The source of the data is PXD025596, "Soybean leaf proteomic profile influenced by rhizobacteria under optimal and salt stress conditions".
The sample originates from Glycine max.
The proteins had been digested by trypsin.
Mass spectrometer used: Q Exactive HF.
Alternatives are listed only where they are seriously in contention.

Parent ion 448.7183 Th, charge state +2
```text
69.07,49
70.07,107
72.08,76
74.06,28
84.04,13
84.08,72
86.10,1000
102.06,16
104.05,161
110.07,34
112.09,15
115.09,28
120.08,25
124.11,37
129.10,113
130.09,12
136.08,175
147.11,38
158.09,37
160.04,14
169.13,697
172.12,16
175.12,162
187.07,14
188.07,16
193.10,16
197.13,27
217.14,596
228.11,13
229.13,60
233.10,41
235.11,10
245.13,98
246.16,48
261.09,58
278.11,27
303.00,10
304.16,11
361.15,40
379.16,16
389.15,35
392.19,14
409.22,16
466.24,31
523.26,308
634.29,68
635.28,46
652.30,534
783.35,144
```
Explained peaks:
175.12: y1 +R
246.16: y2 +A
409.22: y3 +Y
466.24: y4 +G
523.26: y5 +G
652.30: y6 +E
783.35: y7 +M
245.13: b2 +IM
158.09: y1-NH3
229.13: y2-NH3
392.19: y3-NH3
634.29: y6-H2O
635.28: y6-NH3
217.14: a2
187.07: internal-EG
233.10: internal-ME-CO
235.11: internal-YA
261.09: internal-ME
278.11: internal-GGY
84.04: immonium E-H2O
86.10: immonium L/I
102.06: immonium E
104.05: immonium M
112.09: immonium R-NH3
136.08: immonium Y
Putative peptide: IMEGGYAR, probability 99%
PTMs: none | Chemical formula: C38H61N11O12S | Backbone bonds with an ion: 7 of 7 | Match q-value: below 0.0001 | Precursor neutral mass: 895.422 Da